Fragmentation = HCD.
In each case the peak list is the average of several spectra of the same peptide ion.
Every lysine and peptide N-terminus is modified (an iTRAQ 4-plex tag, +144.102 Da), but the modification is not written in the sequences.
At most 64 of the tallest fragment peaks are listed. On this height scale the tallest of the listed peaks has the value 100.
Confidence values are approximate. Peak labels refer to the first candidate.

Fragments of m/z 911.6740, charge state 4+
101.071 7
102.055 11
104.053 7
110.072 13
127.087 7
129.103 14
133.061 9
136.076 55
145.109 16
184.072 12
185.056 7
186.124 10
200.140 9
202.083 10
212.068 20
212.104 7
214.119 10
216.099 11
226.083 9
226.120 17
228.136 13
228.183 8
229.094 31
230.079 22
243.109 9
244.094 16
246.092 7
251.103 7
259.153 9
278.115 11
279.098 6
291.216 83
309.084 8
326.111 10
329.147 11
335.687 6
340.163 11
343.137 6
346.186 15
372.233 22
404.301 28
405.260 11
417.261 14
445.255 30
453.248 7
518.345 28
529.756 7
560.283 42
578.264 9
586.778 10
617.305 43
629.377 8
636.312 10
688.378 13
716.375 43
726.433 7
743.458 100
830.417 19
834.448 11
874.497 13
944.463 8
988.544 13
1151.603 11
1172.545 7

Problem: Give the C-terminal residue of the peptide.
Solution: K, lysine.

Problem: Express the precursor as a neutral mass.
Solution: With 1.00728 as the proton mass, (m/z − 1.00728) × 4 = 3642.667 Da.

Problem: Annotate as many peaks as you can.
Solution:
101.071 imm. Q
104.053 imm. M
136.076 imm. Y
145.109 intact tag
186.124 NV-CO internal
200.140 NL-CO internal
202.083 DN-CO internal
214.119 NV internal
226.120 PQ internal
228.136 NL internal
229.094 NN internal
230.079 DN internal
243.109 NQ internal
246.092 MN internal
251.103 DY-CO internal
278.115 YN internal
279.098 DY internal
291.216 y(1)
329.147 NVD internal
340.163 PQN internal
343.137 NNN internal
346.186 b(2)
372.233 y(5)++
404.301 y(2)
417.261 a(3)
445.255 b(3)
453.248 PQNL internal
518.345 y(3)
560.283 b(4)
617.305 b(5)
629.377 y(4)-NH3
688.378 a(6)
716.375 b(6)
726.433 y(5)-NH3
743.458 y(5)
830.417 b(7)
874.497 y(6)
944.463 b(8)
988.544 y(7)
1151.603 y(8)
1172.545 b(10)

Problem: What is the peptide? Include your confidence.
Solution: SNVDGVNNNNVDNVDYMNNQQYNMPQNLK 0.99

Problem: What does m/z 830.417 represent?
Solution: m/z 830.417 corresponds to b(7), i.e. the first 7 residues (SNVDGVN), charge 1+.

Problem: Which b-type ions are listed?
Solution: b2, b3, b4, b5, b6, b7, b8 and b10.